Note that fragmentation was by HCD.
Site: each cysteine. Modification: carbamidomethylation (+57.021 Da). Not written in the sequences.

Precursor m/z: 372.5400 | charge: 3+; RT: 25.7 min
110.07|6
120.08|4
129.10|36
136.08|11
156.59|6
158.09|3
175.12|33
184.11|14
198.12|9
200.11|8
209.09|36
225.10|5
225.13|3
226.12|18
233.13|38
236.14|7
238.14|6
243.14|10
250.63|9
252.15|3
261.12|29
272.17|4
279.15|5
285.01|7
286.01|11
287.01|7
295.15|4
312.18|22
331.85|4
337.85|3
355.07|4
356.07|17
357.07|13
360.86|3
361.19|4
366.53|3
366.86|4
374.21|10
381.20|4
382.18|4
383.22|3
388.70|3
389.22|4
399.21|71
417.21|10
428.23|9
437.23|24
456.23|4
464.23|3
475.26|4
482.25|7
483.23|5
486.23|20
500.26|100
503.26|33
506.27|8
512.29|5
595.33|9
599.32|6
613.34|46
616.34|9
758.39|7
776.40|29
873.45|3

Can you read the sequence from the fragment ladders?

The neutral mass calculated from the precursor m/z 372.5400 and charge 3+ is 1114.598 Da.

y series read C-terminus first; origin at water plus a proton (19.018):
y1 175.12: +156.10 = R
y2 312.18: +137.06 = H
y3 399.21: +87.03 = S
y4 500.26: +101.05 = T
y5 613.34: +113.08 = L/I
y6 776.40: +163.06 = Y
y7 873.45: +97.05 = P
Interval from the last y ion to the full peptide (MH+): 242.16 = a gap that could be K + N

Start at 1.007 (a proton) and follow the b series from the N-terminus:
b2 243.14: +242.13 = a gap that could be E + L/I, or K + N
b4 503.26: +260.12 = a gap that could be L/I + M(+15.99), or P + Y
b5 616.34: +113.08 = L/I

From these steps alone: [242.13 Da]PYLTSHR. L stands for leucine or isoleucine, which have the same mass.

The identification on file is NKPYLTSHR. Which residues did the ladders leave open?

242.13 Da is NK, whose residues add up to 242.138.
Peptide mass: 1114.588 Da (calculated).

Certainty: 90%
Annotation: 110.07 immonium H, 136.08 immonium Y, 156.59 y2++, 158.09 y1-NH3, 175.12 y1, 200.11 y3++, 225.10 int. SH, 225.13 b2-H2O, 226.12 b2-NH3, 233.13 int. PY-CO, 243.14 b2, 250.63 y4++, 261.12 int. PY, 295.15 y2-NH3, 312.18 y2, 366.53 p-H2O+++, 366.86 p-NH3+++, 374.21 int. PYL, 381.20 y3-H2O, 382.18 y3-NH3, 388.70 y6++, 389.22 int. KPY, 399.21 y3, 428.23 y7-H2O++, 437.23 y7++, 475.26 a4, 482.25 y4-H2O, 483.23 y4-NH3, 486.23 b4-NH3, 500.26 y4, 503.26 b4, 595.33 y5-H2O, 599.32 b5-NH3, 613.34 y5, 616.34 b5, 758.39 y6-H2O, 776.40 y6, 873.45 y7